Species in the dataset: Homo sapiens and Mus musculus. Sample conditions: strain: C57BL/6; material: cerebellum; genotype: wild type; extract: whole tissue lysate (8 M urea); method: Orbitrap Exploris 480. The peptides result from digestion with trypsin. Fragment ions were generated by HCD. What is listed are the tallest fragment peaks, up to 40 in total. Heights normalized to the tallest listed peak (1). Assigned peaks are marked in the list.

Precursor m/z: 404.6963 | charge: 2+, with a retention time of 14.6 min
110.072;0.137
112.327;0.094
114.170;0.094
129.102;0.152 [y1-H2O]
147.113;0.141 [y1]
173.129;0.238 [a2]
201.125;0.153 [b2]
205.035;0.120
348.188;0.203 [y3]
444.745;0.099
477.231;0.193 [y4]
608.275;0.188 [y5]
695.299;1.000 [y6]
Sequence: ISMENSK
Chance of being right: 0.99
Modifications: none; Formula: C32H57N9O13S; Calculated monoisotopic mass: 807.3797 Da; Precursor mass error: -2.0 ppm; Intensity explained: 81%; Observed mass: 807.378 Da; Residues whose order the peaks leave open: N5-S6